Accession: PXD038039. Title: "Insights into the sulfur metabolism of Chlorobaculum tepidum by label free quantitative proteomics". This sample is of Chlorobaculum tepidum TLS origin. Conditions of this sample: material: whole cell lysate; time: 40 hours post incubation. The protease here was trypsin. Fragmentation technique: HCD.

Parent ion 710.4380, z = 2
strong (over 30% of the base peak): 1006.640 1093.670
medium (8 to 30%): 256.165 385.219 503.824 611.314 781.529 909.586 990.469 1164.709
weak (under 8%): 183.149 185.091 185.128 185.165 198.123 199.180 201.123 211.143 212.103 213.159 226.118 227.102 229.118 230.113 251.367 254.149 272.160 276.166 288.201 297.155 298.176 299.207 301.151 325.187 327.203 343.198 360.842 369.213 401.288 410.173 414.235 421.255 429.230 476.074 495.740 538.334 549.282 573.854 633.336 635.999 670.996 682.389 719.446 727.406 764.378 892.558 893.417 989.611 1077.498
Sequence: AALASPQAPIVLLR
Probability correct: 99%
Modified residues: none; Share of listed intensity explained: 69%; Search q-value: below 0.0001; Protein's organism: Chlorobaculum tepidum; Observed mass: 1418.861 Da
Marked peaks: 183.149: int(PI-CO), 185.091: int(SP), 185.128: int(AL), 185.165: int(IV-CO), 198.123: int(PQ-CO), 211.143: int(PI), 213.159: int(IV), 226.118: int(PQ), 254.149: int(LAS-H2O), 256.165: b3, 272.160: int(LAS), 288.201: y2, 297.155: int(PQA), 299.207: a4, 327.203: b4, 343.198: int(ALAS), 369.213: int(LASP), 401.288: y3, 414.235: b5, 503.824: y9²⁺, 538.334: y10-H2O²⁺, 573.854: y11-H2O²⁺, 781.529: y7, 892.558: y8-NH3, 909.586: y8, 989.611: y9-NH3, 1006.640: y9, 1093.670: y10, 1164.709: y11